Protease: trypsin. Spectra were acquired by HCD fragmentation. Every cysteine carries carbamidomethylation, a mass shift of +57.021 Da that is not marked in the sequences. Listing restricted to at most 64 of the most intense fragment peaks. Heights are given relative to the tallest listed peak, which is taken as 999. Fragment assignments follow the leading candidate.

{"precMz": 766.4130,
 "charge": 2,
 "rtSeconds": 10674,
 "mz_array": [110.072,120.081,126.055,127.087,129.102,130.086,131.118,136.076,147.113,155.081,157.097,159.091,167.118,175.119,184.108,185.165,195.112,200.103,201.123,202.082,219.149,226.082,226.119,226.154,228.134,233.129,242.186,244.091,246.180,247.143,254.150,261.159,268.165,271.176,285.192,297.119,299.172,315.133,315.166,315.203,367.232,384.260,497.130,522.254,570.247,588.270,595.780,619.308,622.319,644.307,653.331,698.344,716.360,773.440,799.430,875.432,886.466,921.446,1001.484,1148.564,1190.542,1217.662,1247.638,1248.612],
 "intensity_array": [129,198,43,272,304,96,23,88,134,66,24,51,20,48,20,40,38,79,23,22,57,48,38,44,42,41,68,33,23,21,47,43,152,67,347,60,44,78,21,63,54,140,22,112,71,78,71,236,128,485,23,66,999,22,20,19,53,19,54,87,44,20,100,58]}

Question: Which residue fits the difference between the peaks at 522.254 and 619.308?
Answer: Spacing 97.054 -> proline (P), residue mass 97.053.

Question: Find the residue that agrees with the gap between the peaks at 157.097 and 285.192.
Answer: gap=128.095; residue=lysine (K); residue mass=128.095

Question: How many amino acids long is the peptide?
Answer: 13 residues in total.

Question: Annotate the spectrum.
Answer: 120.08 = imm. F; 129.10 = a_1+; 130.09 = y_1-NH3+; 136.08 = imm. Y; 147.11 = y_1+; 157.10 = b_1+; 167.12 = internal-PP-CO; 195.11 = internal-PP; 219.15 = internal-VF-CO; 247.14 = internal-VF; 268.17 = b_2-NH3+; 285.19 = b_2+; 367.23 = b_3-NH3+; 384.26 = b_3+; 522.25 = y_4+; 619.31 = y_5+; 698.34 = y_6-H2O+; 716.36 = y_6+; 799.43 = b_7-NH3+; 886.47 = y_8+; 1001.48 = y_9+; 1148.56 = y_10+; 1247.64 = y_11+

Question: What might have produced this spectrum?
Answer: (+43.01)-LKVFDGIPPPYDK
Probability correct: 99%

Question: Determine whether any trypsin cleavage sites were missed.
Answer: 1 (after K2).

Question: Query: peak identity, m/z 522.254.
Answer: m/z 522.254, ion y_4+, the last 4 residues (PYDK), charge 1+.